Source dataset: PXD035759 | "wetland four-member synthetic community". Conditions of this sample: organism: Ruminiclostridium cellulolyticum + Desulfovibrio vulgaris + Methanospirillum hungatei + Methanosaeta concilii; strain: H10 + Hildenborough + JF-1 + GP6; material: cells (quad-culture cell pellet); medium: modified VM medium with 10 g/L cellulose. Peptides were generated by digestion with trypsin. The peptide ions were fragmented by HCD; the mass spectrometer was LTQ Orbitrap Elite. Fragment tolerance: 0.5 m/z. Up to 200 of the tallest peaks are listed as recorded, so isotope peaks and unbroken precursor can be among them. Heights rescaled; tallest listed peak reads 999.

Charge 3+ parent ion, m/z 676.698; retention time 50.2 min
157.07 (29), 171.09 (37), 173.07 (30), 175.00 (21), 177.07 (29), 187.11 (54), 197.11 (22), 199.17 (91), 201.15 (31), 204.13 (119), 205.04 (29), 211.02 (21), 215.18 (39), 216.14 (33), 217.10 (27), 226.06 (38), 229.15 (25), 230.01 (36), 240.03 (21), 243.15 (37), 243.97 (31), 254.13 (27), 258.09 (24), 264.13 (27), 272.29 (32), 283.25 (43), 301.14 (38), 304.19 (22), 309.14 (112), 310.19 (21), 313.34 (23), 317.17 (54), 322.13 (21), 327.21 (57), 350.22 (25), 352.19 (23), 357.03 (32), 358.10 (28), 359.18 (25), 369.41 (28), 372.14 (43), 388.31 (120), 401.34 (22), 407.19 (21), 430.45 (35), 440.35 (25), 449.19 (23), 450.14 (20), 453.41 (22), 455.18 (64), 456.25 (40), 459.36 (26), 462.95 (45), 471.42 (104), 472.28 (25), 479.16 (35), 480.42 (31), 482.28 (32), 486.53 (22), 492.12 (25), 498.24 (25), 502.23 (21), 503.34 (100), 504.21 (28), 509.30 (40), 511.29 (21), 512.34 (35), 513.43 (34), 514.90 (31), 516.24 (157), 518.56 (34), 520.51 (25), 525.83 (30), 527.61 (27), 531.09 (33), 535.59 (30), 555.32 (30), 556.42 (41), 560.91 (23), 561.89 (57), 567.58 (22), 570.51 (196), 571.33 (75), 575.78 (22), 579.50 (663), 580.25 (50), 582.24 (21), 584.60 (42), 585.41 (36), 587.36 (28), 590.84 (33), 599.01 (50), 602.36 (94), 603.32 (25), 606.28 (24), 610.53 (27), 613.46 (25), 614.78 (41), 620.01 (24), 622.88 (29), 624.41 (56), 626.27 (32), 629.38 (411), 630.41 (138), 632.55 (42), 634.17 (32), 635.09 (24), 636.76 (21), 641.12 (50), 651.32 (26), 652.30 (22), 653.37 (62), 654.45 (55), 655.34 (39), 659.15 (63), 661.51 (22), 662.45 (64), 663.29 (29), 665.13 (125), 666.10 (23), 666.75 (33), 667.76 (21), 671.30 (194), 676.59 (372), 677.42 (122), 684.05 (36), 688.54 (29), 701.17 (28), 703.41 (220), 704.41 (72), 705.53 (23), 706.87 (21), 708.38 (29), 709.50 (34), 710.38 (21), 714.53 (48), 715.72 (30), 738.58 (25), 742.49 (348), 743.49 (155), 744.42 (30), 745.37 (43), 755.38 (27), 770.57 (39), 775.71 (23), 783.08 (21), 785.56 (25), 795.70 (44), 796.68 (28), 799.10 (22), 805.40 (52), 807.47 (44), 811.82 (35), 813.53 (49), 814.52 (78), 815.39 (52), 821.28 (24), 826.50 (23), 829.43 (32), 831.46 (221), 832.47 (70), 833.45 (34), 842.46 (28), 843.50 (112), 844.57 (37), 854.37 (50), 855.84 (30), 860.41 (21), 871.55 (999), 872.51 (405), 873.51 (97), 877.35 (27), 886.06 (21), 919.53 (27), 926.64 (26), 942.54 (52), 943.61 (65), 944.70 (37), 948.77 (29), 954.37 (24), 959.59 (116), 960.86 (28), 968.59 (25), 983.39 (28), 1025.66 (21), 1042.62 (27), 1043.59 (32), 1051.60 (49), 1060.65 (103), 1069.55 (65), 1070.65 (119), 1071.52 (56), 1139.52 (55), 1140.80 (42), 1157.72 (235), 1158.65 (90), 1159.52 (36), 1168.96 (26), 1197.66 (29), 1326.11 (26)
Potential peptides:
#1 RLMDILEPTQQTVDALGK | firm
Mods: none
Chemical formula: C87H150N24O29S
Theoretical neutral mass: 2027.0721 Da
Matched intensity: 44%
Bonds covered: 13 of 17
Protein match: Small ribosomal subunit protein uS10 (rpsJ, Q72CI1)
Assigned peaks:
y2	204.13
y4	388.31
b3	401.34
y9-H2O^2	471.42
y5	503.34
y5 M+1	504.21
b4	516.24
y11-H2O^2	570.51
y11^2	579.50
y6	602.36
y6 M+1	603.32
b5	629.38
b5 M+1	630.41
y7	703.41
y7 M+1	704.41
b6	742.49
b6 M+1	743.49
y8	831.46
y8 M+1	832.47
a7	843.50
b7	871.55
b7 M+1	872.51
y9	959.59
b8	968.59
y10	1060.65
y11	1157.72
y11 M+1	1158.65
b10	1197.66